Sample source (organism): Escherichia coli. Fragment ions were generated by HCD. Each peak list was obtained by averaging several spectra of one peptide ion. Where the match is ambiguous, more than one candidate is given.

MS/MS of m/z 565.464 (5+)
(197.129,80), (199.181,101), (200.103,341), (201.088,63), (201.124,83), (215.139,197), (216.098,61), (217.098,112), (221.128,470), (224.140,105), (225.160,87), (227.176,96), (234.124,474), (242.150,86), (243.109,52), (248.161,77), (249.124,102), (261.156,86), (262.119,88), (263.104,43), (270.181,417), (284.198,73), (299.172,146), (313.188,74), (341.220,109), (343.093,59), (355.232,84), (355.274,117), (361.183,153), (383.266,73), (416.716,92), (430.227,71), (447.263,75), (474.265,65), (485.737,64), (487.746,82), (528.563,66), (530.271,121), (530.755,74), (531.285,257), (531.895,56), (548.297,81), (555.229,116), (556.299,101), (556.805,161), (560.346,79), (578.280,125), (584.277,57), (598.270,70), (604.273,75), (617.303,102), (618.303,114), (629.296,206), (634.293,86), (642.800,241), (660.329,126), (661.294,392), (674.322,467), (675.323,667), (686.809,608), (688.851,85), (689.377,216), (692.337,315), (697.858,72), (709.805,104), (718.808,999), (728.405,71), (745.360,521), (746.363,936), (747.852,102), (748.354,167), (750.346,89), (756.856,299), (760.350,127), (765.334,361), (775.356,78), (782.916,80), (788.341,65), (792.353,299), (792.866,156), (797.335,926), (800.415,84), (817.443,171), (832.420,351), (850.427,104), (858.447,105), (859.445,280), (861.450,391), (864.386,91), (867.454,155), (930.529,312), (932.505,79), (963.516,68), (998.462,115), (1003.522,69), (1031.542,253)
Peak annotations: 261.16 y2, 584.28 y5, 578.28 y10^2, 642.80 y11^2, 692.34 y12^2, 756.86 y13^2, 249.12 b2, 998.46 b9, 634.29 y11-NH3^2, 747.85 y13-H2O^2, 221.13 a2, 748.35 y13-H2O^2 M+1
Sequence: TFDTHPEGLNQAEVESAREQHGENK 0.90
Modifications: none | Formula: C117H179N37O45 | Theoretical neutral mass: 2822.2856 Da | Cleavages seen: 8 of 24 | Protein match: Magnesium-transporting ATPase, P-type 1 (mgtA, P0ABB8) | Organism: Escherichia coli | Residues the ladder does not order: T1-F2, D3-L9, N10-A12, S16-Q20, H21-E23, N24-K25